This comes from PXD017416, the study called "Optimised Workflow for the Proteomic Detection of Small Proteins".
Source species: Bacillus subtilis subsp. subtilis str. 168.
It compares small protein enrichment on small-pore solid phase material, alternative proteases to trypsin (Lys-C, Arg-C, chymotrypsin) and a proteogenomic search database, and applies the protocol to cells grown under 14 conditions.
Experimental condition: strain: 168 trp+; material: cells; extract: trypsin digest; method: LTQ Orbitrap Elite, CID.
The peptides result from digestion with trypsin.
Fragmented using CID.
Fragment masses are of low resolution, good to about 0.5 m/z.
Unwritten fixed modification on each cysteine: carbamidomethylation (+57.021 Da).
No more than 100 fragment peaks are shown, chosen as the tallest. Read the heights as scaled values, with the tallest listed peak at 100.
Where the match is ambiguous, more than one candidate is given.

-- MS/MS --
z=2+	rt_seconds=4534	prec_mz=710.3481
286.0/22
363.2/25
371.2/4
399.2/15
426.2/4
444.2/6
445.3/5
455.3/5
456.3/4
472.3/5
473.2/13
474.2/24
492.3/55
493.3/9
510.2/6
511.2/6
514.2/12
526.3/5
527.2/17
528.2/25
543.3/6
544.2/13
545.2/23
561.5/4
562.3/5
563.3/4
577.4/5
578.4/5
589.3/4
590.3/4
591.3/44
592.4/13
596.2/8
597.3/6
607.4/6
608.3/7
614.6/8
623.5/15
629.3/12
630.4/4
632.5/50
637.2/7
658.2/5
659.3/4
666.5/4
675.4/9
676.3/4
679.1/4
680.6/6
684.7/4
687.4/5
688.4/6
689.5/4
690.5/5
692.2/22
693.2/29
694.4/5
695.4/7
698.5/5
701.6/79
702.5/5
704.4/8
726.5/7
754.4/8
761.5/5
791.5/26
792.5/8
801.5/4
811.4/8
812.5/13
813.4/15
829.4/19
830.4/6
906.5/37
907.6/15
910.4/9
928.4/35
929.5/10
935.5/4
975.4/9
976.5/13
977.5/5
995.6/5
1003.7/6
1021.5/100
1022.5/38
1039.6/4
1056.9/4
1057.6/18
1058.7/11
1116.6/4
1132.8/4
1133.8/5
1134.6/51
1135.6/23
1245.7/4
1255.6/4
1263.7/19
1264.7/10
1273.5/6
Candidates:
* GVEIDDSLVESEK	99%
Molecular formula: C59H98N14O26
Theoretical neutral mass: 1418.6777 Da
Intensity explained: 64%
Cleavages seen: 10 of 12
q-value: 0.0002
Organism: Bacillus subtilis
Precursor neutral mass: 1418.682 Da
Residues whose order the peaks leave open: G1-V2, S11-E12
Ions assigned: 363.2: y3+, 492.3: y4+, 591.3: y5+, 704.4: y6+, 791.5: y7+, 906.5: y8+, 1021.5: y9+, 1134.6: y10+, 1263.7: y11+, 632.5: y11++, 286.0: b3+, 399.2: b4+, 514.2: b5+, 629.3: b6+, 829.4: b8+, 928.4: b9+, 1057.6: b10+, 1273.5: b12+, 474.2: y4-H2O+, 687.4: y6-NH3+, 623.5: y11-H2O++, 811.4: b8-H2O+, 1039.6: b10-H2O+, 1255.6: b12-H2O+, 371.2: a4+, 701.6: precursor-H2O++, 493.3: y4+ isotope, 592.4: y5+ isotope, 630.4: b6+ isotope, 792.5: y7+ isotope, 830.4: b8+ isotope, 907.6: y8+ isotope, 929.5: b9+ isotope, 1022.5: y9+ isotope, 1058.7: b10+ isotope, 1135.6: y10+ isotope, 1264.7: y11+ isotope